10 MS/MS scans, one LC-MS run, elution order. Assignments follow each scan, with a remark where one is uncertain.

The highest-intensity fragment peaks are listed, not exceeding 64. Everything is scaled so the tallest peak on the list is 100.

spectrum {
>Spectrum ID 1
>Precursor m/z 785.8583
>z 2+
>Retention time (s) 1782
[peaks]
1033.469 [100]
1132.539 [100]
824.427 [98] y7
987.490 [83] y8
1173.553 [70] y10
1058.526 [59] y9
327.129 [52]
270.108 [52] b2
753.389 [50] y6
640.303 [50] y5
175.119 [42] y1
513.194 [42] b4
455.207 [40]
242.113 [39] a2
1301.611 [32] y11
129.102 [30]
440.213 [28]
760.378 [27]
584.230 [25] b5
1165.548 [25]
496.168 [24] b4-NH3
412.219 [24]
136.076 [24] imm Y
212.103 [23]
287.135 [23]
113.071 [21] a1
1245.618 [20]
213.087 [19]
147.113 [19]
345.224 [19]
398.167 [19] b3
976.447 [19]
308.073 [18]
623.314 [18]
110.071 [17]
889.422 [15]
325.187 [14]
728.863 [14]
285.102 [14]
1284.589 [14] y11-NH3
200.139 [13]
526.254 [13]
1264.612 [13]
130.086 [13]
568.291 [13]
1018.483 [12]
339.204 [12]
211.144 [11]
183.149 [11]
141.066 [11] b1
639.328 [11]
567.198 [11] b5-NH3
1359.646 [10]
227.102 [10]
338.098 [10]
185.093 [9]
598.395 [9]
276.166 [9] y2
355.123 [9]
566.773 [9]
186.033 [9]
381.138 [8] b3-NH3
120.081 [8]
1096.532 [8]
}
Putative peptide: [+26.0157]-NEQDAYAINSYTR
Reliability: fair, 80%
Measured neutral mass: 1569.702 Da

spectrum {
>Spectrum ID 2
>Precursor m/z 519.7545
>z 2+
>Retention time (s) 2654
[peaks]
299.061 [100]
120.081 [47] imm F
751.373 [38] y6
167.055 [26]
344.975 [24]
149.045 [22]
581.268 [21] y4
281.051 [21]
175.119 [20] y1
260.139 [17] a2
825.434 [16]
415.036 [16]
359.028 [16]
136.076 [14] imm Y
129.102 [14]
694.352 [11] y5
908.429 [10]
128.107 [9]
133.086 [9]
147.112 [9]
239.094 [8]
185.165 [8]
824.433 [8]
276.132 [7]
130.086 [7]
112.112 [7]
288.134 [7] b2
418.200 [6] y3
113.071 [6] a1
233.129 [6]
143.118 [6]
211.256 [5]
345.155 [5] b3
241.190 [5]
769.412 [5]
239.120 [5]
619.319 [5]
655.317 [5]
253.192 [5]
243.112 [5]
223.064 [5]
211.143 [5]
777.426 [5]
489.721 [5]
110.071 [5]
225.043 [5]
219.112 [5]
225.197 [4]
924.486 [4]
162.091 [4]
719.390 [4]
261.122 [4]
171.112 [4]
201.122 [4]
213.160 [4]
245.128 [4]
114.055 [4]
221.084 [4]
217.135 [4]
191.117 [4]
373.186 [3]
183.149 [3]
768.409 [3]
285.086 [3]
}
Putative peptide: [+26.0157]-NFGLYNER
Reliability: good, 85%
Precursor mass error: +1.3 ppm
Matched intensity: 28%
Taxon: Homo sapiens
Measured neutral mass: 1037.494 Da

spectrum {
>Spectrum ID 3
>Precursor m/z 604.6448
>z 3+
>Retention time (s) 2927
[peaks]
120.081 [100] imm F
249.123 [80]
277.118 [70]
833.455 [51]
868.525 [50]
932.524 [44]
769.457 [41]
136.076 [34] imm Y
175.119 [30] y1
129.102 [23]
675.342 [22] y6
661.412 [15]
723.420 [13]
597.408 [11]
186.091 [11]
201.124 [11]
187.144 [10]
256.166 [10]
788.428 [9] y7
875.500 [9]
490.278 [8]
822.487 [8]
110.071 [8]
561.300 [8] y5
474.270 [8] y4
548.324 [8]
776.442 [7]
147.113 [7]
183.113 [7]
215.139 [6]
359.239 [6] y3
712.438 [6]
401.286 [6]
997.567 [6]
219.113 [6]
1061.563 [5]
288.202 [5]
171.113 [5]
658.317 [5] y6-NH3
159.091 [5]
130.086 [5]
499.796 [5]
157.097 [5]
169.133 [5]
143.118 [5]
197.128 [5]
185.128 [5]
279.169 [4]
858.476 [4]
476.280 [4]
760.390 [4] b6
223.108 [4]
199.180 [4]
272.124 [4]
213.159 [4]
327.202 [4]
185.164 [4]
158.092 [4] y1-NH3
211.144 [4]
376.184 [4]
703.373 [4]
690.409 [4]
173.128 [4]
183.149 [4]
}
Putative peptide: [+26.0157]-FKLEESYTLNSDLAR
Reliability: fair, 70%
Measured neutral mass: 1810.913 Da

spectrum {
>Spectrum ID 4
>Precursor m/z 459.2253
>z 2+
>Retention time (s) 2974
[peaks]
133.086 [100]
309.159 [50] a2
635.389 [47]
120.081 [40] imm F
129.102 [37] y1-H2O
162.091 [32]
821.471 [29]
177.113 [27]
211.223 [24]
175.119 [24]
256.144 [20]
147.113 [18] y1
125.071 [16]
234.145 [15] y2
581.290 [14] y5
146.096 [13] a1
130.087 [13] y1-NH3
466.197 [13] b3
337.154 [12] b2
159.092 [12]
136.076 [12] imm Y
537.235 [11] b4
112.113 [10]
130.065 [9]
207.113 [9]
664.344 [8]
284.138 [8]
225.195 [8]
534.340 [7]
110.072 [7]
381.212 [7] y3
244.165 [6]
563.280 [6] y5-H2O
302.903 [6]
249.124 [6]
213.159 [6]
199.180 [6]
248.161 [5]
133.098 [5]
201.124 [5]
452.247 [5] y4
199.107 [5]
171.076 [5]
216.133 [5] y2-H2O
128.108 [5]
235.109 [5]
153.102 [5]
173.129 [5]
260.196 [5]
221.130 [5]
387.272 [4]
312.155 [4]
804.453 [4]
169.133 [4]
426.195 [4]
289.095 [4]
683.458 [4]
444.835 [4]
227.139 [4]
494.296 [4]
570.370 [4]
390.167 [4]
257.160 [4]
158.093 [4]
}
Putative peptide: [+26.0157]-FYEAFSK
Reliability: good, 85%
Precursor mass error: +3.2 ppm
Matched intensity: 34%
Taxon: Homo sapiens
Measured neutral mass: 916.436 Da

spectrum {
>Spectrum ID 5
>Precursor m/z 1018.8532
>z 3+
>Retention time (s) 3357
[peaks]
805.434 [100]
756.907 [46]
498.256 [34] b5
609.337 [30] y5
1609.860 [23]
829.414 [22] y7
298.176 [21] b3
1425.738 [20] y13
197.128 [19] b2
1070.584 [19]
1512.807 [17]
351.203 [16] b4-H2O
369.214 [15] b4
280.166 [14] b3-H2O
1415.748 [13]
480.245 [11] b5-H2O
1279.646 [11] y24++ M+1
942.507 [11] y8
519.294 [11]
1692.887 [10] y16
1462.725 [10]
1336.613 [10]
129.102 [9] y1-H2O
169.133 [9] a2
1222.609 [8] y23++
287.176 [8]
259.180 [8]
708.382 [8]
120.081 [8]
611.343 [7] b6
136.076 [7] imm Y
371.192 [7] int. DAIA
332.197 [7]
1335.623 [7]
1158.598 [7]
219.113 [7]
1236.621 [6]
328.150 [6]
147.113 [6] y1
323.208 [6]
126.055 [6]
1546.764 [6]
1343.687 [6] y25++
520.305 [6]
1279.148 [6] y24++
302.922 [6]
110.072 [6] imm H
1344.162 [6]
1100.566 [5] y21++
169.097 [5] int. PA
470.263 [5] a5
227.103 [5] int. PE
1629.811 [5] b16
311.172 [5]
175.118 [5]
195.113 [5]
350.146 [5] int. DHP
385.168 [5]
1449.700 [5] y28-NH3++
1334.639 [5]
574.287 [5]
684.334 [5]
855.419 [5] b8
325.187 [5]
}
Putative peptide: [+26.0157]-LGTAEIEDAIADHPAVPESAVIGYPHDIK
Reliability: speculative, 35%
Measured neutral mass: 3053.538 Da

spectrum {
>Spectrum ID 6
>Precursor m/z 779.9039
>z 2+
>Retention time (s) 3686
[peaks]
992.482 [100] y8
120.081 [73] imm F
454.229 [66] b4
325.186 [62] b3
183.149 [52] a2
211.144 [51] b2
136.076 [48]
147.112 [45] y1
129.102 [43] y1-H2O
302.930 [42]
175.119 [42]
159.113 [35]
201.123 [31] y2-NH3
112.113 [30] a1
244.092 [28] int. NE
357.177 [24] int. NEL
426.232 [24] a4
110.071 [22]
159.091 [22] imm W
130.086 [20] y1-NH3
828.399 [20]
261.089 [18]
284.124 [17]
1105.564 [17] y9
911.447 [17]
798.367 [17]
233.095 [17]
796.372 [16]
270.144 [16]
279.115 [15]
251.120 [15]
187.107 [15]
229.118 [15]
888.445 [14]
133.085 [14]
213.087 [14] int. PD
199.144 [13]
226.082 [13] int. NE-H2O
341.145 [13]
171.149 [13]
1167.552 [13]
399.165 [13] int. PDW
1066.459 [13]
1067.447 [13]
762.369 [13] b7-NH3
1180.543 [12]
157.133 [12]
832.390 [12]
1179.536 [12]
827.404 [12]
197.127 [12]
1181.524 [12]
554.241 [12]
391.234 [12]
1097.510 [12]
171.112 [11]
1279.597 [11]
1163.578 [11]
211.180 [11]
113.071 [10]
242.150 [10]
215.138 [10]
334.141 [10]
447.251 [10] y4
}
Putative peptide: [+26.0157]-LANELPDWFQTAK
Reliability: good, 90%
Precursor mass error: +6.7 ppm
Matched intensity: 52%
Taxon: Homo sapiens
Measured neutral mass: 1557.793 Da

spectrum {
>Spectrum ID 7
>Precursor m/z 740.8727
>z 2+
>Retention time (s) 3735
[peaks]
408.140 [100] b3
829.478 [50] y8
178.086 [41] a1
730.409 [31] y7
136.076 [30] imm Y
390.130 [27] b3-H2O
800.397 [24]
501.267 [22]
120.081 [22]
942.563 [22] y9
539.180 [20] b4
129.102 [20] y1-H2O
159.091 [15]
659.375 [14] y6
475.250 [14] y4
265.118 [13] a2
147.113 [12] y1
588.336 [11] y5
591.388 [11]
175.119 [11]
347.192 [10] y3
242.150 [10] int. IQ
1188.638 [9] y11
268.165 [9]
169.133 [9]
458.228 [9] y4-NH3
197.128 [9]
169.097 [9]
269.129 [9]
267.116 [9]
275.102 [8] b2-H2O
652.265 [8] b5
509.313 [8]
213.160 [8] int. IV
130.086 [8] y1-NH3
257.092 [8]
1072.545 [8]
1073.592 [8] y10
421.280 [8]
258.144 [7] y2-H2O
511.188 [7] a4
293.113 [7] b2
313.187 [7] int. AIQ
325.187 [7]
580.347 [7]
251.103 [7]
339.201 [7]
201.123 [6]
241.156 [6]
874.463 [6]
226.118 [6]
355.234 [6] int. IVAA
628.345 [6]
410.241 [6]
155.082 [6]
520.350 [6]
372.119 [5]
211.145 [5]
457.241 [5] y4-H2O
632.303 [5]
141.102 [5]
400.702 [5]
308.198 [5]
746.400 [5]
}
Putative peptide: [+42.0106]-YSDMIVAAIQAEK
Reliability: good, 90%
Precursor mass error: +2.0 ppm
Matched intensity: 64%
Taxon: Homo sapiens
Measured neutral mass: 1479.731 Da

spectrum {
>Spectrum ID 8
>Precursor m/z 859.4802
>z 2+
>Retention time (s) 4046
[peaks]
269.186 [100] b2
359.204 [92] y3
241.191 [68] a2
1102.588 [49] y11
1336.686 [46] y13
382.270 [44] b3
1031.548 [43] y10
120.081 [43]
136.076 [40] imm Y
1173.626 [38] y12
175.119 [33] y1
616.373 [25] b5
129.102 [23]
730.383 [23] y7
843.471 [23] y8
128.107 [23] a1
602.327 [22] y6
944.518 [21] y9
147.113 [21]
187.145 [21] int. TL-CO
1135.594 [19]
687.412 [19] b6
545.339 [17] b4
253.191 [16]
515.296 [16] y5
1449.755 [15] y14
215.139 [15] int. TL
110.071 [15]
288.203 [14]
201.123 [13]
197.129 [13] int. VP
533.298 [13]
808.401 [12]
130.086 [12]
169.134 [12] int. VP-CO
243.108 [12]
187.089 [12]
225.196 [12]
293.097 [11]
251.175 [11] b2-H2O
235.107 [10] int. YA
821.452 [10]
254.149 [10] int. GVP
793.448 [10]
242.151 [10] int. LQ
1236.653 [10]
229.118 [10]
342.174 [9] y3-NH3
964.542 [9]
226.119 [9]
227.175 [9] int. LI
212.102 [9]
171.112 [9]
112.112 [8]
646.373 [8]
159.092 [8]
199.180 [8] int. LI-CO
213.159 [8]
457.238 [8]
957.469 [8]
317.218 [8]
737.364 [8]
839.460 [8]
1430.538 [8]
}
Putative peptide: [+42.0106]-LLIYAASTLQSGVPSR
Reliability: good, 85%
Precursor mass error: +2.8 ppm
Matched intensity: 69%
Measured neutral mass: 1716.946 Da

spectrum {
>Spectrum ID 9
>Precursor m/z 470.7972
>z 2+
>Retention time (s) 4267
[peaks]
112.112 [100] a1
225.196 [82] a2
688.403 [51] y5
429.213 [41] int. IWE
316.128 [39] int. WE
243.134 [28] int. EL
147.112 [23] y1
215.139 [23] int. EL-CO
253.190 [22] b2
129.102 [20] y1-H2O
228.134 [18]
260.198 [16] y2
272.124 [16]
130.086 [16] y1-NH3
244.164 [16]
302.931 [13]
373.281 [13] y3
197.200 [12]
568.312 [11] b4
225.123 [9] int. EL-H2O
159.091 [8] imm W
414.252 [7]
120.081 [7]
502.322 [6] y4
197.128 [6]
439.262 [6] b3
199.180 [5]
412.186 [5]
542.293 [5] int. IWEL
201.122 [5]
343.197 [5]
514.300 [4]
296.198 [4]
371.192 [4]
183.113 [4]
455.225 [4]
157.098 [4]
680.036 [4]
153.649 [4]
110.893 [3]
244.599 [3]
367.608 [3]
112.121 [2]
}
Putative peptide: [+26.0157]-IIWELIK
Reliability: good, 85%
Precursor mass error: +0.5 ppm
Matched intensity: 77%
Taxon: Homo sapiens
Measured neutral mass: 939.580 Da

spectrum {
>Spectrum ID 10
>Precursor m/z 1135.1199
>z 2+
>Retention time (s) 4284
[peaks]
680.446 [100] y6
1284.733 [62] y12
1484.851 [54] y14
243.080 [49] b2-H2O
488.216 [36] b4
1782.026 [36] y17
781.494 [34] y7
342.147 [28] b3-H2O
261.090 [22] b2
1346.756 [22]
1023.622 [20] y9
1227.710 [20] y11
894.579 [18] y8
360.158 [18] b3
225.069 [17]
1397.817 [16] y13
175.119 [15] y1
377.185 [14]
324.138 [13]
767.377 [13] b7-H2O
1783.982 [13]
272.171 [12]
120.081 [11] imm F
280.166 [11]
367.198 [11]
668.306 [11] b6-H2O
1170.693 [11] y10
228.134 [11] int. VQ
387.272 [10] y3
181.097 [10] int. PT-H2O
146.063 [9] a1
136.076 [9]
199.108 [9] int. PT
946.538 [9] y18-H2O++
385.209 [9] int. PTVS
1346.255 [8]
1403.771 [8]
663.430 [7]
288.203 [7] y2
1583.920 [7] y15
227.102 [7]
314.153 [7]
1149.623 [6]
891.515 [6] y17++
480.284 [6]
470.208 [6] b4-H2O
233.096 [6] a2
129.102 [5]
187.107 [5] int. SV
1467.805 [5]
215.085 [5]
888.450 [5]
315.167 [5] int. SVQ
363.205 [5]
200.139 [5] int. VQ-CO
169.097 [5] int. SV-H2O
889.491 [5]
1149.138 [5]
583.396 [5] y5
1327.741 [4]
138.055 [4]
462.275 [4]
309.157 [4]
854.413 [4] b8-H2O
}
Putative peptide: [+26.0157]-M[+15.9949]SVQPTVSLGGFEITPPVVLR
Reliability: fair, 80%
Measured neutral mass: 2268.225 Da

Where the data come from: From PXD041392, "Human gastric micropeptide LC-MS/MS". Species sampled: Homo sapiens. Sample conditions: extract: 3-10 kDa ultrafiltration fraction. Protease for the digest: trypsin. Fragmentation by HCD; spectra measured on Orbitrap Fusion Lumos.